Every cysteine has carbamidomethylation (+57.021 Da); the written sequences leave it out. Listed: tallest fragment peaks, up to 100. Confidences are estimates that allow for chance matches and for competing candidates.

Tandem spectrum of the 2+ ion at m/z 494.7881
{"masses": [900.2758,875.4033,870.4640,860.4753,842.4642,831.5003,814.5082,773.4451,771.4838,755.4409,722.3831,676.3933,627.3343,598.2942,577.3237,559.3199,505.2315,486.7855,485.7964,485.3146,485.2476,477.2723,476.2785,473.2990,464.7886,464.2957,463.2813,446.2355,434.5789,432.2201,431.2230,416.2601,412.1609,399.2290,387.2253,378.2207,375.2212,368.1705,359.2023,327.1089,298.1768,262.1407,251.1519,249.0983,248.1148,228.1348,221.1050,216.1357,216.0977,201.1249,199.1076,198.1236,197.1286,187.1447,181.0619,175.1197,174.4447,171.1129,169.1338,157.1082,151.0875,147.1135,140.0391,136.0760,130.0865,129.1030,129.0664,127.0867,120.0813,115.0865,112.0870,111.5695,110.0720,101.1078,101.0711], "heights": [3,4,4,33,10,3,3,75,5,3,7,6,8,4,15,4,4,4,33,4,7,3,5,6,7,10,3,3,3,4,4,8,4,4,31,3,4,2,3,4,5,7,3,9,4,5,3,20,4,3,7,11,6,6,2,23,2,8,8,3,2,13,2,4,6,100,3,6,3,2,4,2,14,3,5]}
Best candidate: KSPVTTLDK, 99%
Chemical formula: C43H77N11O15; Calculated monoisotopic mass: 987.5601 Da; Mass error: +1.6 ppm; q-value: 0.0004; Observed mass: 987.562 Da; Termini: one end was not made by the enzyme
Peak assignments:
* 101.1078 = a1
* 129.1030 = y1-H2O
* 130.0865 = y1-NH3
* 147.1135 = y1
* 198.1236 = b2-H2O
* 199.1076 = b2-NH3
* 216.1357 = b2
* 262.1407 = y2
* 298.1768 = internal-PVT
* 375.2212 = y3
* 378.2207 = y7-H2O 2+
* 387.2253 = y7 2+
* 399.2290 = internal-PVTT
* 476.2785 = y4
* 577.3237 = y5
* 627.3343 = internal-PVTTLD
* 676.3933 = y6
* 755.4409 = y7-H2O
* 773.4451 = y7
* 842.4642 = b8
* 860.4753 = y8

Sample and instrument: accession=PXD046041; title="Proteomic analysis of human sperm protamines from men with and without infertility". Species: Homo sapiens. The sample: material: sperm; extract: acid-extracted protamines, gel bands of protamine 1 and 2. The digest was prepared with trypsin. For these measurements the instrument was Orbitrap Fusion Lumos.